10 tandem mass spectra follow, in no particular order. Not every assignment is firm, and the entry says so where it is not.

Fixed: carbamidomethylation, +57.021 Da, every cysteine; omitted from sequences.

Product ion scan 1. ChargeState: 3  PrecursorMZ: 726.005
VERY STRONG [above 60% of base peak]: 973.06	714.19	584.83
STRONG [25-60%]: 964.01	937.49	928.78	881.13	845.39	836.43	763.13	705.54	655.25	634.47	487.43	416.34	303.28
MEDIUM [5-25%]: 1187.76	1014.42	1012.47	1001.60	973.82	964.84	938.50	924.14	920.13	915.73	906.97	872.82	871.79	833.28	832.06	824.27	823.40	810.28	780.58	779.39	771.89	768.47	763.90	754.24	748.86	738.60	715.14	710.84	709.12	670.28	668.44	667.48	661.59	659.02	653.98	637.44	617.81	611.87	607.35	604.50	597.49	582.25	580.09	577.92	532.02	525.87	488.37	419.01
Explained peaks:
b22²⁺	973.06
b21²⁺	937.49
y3	303.28
b20²⁺	881.13
y6	634.47
b22-H2O²⁺	964.01
y7	705.54
b21-H2O²⁺	928.78
b19²⁺	845.39
y5	487.43
b9-H2O or b19-H2O²⁺	836.43
y4	416.34
b23²⁺	1001.60
b18²⁺	771.89
b13²⁺	607.35
y12²⁺	525.87
b20-H3PO4²⁺	832.06
b22-H3PO4²⁺	924.14
b11	1012.47
y5 iso1	488.37
Best hit: LTGTGS[Phospho]GSIGTNSGGGSAFALAGR
Conf.: 30%
Alternative assignments: LTGT[Phospho]GSGSIGTNSGGGSAFALAGR - 25%; LT[Phospho]GTGSGSIGTNSGGGSAFALAGR - 25%; LTGTGSGS[Phospho]IGTNSGGGSAFALAGR - 5%
The peaks do not settle the modification site.

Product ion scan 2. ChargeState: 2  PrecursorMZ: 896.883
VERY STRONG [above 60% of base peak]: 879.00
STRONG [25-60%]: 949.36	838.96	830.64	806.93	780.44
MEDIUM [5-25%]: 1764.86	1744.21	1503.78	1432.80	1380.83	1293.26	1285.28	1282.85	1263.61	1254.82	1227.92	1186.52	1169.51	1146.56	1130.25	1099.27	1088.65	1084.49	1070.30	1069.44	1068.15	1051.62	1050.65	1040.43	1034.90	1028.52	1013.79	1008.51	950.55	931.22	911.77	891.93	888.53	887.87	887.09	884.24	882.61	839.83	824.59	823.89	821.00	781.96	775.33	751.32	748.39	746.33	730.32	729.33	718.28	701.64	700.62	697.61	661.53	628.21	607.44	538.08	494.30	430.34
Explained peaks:
y9	949.36
y12	1254.82
parent-H2O²⁺	887.87
y7	751.32
y5	607.44
b8-H3PO4	746.33
y4	494.30
y9 iso1	950.55
b11	1099.27
b12-H3PO4	1088.65
y10	1050.65
b12	1186.52
b12-NH3	1169.51
y10 iso1	1051.62
Best hit: S[Phospho]LNSGGM[Oxidation]TPTGSLTM[Oxidation]AR
Conf.: 65%
Alternative assignments: SLNSGGM[Oxidation]T[Phospho]PTGSLTM[Oxidation]AR - 10%; SLNS[Phospho]GGM[Oxidation]TPTGSLTM[Oxidation]AR - 10%
The peaks do not settle the modification site.

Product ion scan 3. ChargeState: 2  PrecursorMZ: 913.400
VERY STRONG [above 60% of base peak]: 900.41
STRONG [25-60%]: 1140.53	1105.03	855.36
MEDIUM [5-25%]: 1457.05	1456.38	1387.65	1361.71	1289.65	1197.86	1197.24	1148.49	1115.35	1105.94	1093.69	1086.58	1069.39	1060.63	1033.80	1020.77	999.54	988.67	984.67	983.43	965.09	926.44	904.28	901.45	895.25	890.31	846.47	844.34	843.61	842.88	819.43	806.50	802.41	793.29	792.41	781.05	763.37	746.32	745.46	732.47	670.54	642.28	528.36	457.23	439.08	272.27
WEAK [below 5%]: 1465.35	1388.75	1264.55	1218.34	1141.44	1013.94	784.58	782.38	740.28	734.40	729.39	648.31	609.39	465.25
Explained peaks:
y8	900.41
y7	843.61
y9	999.54
y6	746.32
y7-H3PO4	745.46
y14-H3PO4²⁺	732.47
y10-NH3	1069.39
y8-H3PO4	802.41
y12	1361.71
b13-H3PO4	1289.65
parent-H2O²⁺	904.28
b13	1387.65
y15-H3PO4²⁺	781.05
y2	272.27
b9	983.43
y10	1086.58
b6-H3PO4	642.28
y3	439.08
y10-H3PO4	988.67
b8	926.44
b13 iso1	1388.75
b4	465.25
y6-H3PO4	648.31
b6	740.28
Best hit: S[Phospho]PSLM[Oxidation]QSVGPPPLS[Phospho]PR
Conf.: 95%

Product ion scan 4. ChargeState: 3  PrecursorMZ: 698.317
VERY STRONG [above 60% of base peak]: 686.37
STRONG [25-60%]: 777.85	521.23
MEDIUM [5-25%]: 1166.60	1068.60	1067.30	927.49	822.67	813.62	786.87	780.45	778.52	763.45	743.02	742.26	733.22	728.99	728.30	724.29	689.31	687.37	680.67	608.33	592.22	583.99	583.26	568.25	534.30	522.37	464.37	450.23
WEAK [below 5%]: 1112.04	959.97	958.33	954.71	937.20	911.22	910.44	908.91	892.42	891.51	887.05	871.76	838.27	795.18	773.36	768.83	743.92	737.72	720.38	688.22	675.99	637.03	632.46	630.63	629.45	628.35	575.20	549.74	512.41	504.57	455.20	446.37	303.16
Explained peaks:
y4	521.23
b15-H2O²⁺	777.85
y5	592.22
b10²⁺	534.30
y3	450.23
y8	927.49
b10	1067.30
b16-H2O²⁺	813.62
b16²⁺	822.67
b12-H3PO4²⁺	608.33
b11	1166.60
b6-H3PO4	583.26
b5	568.25
y7	780.45
b11-H3PO4	1068.60
y4 iso1	522.37
y2	303.16
Best hit: ALS[Phospho]SELNSNAVFSTAAM[Oxidation]QR
Conf.: 60%
Alternative assignments: ALSS[Phospho]ELNSNAVFSTAAM[Oxidation]QR - 40%
The peaks do not settle the modification site.

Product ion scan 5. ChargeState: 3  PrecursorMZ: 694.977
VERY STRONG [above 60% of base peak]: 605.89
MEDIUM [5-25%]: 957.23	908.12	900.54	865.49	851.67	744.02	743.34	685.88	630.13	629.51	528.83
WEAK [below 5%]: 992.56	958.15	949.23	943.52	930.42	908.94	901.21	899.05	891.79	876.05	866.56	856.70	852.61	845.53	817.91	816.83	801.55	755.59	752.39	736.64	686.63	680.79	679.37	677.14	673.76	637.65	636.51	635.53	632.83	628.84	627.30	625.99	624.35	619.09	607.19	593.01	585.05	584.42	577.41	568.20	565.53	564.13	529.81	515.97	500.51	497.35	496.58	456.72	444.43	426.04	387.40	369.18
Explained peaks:
y17-H3PO4³⁺	605.89
y16-H3PO4²⁺	851.67
y18-H3PO4³⁺	629.51
y17-H3PO4²⁺	908.12
y13²⁺	685.88
y16²⁺	900.54
y9²⁺	528.83
y14²⁺	743.34
y18-H3PO4²⁺	943.52
y15²⁺	816.83
y11²⁺	593.01
Best hit: VALS[Phospho]M[Oxidation]DGEGAGPEAEELRR
Conf.: 99%

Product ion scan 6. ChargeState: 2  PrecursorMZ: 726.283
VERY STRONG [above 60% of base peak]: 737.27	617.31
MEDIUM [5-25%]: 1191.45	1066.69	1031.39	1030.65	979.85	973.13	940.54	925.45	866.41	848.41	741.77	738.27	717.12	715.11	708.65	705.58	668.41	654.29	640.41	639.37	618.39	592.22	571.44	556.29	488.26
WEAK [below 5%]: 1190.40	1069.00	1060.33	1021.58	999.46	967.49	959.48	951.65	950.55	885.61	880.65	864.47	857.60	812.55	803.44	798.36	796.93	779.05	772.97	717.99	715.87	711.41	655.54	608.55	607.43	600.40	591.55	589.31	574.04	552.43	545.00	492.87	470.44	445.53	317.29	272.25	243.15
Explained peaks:
y6	737.27
b6-H3PO4	617.31
parent-H2O²⁺	717.12
y7	866.41
y6-H3PO4	639.37
b5-H3PO4	488.26
y7-H2O	848.41
b6-H3PO4 iso1	618.39
y6 iso1	738.27
y9	1066.69
y2	272.25
b7	812.55
Best hit: AS[Phospho]FSLEPSNS[Phospho]PR
Conf.: 85%
Alternative assignments: AS[Phospho]FSLEPS[Phospho]NSPR - 10%; ASFS[Phospho]LEPSNS[Phospho]PR - 5%
The peaks do not settle the modification site.

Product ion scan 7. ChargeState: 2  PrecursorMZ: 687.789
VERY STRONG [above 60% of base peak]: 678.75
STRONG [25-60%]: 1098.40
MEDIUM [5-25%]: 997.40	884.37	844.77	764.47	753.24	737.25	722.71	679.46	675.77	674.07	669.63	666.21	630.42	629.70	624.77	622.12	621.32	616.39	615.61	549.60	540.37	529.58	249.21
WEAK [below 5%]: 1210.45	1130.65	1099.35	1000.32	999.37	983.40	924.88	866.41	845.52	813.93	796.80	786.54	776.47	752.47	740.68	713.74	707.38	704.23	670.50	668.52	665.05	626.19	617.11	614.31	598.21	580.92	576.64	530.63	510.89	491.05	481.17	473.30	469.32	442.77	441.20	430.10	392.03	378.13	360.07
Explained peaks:
parent-H2O²⁺	678.75
y8	1098.40
y6	884.37
y4-H3PO4	540.37
y5	753.24
y7	997.40
a2	249.21
b6	737.25
b9-H2O	1210.45
b9-H3PO4	1130.65
b3	378.13
y8 iso1	1099.35
y6-H2O	866.41
b4-H2O	473.30
b8-H3PO4	983.40
y8-H3PO4	1000.32
b3-H2O	360.07
Best hit: LYTLMDT[Phospho]YM[Oxidation]K
Conf.: 45%
Alternative assignments: LYTLM[Oxidation]DT[Phospho]YMK - 45%
The peaks do not settle the modification site.

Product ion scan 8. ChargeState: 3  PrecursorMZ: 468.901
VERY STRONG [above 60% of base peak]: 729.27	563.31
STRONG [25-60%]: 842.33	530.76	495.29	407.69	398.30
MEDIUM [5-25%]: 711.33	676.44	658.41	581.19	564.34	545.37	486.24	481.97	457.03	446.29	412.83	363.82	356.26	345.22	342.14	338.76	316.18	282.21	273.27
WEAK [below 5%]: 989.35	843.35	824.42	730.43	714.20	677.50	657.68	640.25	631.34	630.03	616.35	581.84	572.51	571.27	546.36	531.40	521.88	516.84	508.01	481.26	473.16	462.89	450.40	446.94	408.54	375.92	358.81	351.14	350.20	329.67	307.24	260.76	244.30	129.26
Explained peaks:
y5	563.31
b7	729.27
y4-H2O	398.30
b9²⁺	495.29
b8	842.33
b10²⁺	530.76
y5²⁺	282.21
y3	345.22
b9-H3PO4²⁺	446.29
y6²⁺	338.76
y6	676.44
b8-H2O²⁺	412.83
y5-H2O	545.37
y5 iso1	564.34
b7-H3PO4²⁺	316.18
b7-H2O²⁺	356.26
b7-H2O	711.33
b9-H2O²⁺	486.24
b10-H3PO4²⁺	481.97
b8 iso1	843.35
b5	571.27
y2	244.30
b10-H2O²⁺	521.88
b7-H3PO4	631.34
b6-H2O	640.25
y5-H2O iso1	546.36
y6 iso1	677.50
Best hit: KGT[Phospho]GFSALFATPK
Conf.: 98%

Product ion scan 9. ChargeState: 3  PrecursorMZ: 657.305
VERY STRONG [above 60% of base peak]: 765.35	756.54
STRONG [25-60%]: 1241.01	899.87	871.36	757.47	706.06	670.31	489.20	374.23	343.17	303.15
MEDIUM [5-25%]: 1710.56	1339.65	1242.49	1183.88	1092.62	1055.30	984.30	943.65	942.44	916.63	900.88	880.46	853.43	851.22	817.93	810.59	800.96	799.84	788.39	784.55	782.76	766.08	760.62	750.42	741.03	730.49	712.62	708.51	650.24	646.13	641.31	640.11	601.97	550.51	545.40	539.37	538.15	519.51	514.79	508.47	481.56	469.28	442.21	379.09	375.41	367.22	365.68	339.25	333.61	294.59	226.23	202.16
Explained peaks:
y15²⁺	765.35
b7 or y15-H2O²⁺	756.54
b4-H3PO4	343.17
b14²⁺	706.06
y4	489.20
b13²⁺	670.31
y3	374.23
b8	871.36
y2	303.15
y10²⁺	514.79
b10	1055.30
y8-NH3	784.55
y7	730.49
b8-H2O	853.43
y11²⁺	550.51
y7²⁺	365.68
b5	538.15
b9	942.44
y3 iso1	375.41
b13	1339.65
b10-H2O²⁺	519.51
Best hit: SS[Phospho]SVPFADALNAVAADAQR
Conf.: 45%
Alternative assignments: SSS[Phospho]VPFADALNAVAADAQR - 35%; S[Phospho]SSVPFADALNAVAADAQR - 15%
The peaks do not settle the modification site.

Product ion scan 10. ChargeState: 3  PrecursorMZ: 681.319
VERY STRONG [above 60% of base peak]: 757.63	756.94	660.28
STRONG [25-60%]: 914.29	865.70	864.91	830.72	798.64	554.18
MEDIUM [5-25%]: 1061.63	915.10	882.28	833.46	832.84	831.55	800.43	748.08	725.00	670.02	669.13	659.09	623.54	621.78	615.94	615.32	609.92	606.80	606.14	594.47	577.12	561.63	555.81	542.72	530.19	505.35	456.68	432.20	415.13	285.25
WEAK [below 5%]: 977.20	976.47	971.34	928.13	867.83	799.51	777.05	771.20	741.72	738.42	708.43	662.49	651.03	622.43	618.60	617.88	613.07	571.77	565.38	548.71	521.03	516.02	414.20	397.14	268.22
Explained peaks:
y13²⁺	756.94
y14²⁺	830.72
y15²⁺	914.29
y15-H3PO4²⁺	864.91
y7	798.64
y14³⁺	554.18
y11²⁺	659.09
y16-H3PO4³⁺	615.32
y8²⁺	456.68
b4	530.19
b4-H3PO4	432.20
y10²⁺	594.47
b3-H3PO4	285.25
y9²⁺	521.03
y5-H2O	622.43
y7 iso1	799.51
Best hit: TNS[Phospho]M[Oxidation]PVEM[Oxidation]ELGTIVRPR
Conf.: 95%

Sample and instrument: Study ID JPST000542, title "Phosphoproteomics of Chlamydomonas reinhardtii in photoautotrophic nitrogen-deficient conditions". The digest was prepared with trypsin. Data were collected on LTQ Orbitrap. Fragment m/z values are accurate only to about 0.5.